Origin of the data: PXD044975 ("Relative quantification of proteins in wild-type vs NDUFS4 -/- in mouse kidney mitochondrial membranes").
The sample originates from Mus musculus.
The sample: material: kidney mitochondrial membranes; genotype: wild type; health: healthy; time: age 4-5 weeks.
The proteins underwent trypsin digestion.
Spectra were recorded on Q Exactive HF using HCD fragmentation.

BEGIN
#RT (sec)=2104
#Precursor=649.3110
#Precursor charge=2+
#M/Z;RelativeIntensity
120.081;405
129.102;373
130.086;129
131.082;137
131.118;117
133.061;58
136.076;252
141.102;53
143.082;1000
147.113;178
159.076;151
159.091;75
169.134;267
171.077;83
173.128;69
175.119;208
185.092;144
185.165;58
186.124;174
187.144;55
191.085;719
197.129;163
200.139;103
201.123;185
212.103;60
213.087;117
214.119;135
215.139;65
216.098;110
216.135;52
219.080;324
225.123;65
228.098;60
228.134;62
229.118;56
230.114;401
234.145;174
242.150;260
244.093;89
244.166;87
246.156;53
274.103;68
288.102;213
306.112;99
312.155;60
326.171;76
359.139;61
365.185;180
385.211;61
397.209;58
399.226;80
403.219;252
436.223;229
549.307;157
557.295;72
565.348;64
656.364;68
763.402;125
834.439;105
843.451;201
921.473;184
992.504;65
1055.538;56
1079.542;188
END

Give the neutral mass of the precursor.
It comes to 1296.607 Da, via (m/z − 1.00728) × 2.

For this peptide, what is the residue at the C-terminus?
K = lysine.

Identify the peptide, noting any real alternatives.
- SMSASADVLAMSK (almost certain, 99%)

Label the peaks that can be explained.
y1-H2O	129.102
y1-NH3	130.086
y1	147.113
a2	191.085
int(ASA-H2O)	212.103
y2-H2O	216.135
b2	219.080
int(ASA)	230.114
y2	234.145
int(SAD)	274.103
b3-H2O	288.102
b3	306.112
b4-H2O	359.139
y3	365.185
int(ADVL)	399.226
y4	436.223
y5	549.307
y7	763.402
y8	834.439
y9	921.473
y10	992.504
y11	1079.542

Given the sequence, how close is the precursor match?
Compared with the calculated m/z (649.3100), the error amounts to +1.6 ppm.

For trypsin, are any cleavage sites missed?
It has none.

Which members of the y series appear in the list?
y1, y2, y3, y4, y5, y7, y8, y9, y10 and y11.